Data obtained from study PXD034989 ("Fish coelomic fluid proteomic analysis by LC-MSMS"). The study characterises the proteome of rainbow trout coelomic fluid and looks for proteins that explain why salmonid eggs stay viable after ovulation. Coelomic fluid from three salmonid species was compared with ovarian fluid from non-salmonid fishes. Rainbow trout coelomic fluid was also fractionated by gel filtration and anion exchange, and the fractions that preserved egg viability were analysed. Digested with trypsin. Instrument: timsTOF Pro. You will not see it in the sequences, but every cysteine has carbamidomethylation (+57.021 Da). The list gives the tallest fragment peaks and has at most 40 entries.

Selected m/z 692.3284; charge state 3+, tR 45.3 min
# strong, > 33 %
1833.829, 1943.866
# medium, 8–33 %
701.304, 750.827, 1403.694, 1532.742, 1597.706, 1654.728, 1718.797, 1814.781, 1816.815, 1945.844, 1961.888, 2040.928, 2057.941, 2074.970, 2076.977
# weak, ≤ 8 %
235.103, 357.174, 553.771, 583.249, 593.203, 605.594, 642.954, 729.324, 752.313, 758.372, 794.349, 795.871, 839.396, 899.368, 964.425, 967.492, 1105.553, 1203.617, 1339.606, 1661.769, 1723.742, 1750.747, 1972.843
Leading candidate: LQDGEEAEVHKEFETWK
Estimated probability: 0.99
Modified residues: none
Precursor mass error: -0.5 ppm
Intensity explained: 63%
Measured neutral mass: 2073.963 Da
Stretches of unproven order: A7-E8, V9-H10, E12-K17
Fragment matches:
| m/z | ion |
|---|---|
| 839.396 | y(6) |
| 967.492 | y(7) |
| 1203.617 | y(9) |
| 1403.694 | y(11) |
| 1532.742 | y(12) |
| 1661.769 | y(13) |
| 1718.797 | y(14) |
| 1833.829 | y(15) |
| 1961.888 | y(16) |
| 357.174 | b(3) |
| 758.372 | y(12)-NH3²⁺ |
| 1816.815 | y(15)-NH3 |
| 1943.866 | y(16)-H2O |
| 2074.970 | precursor |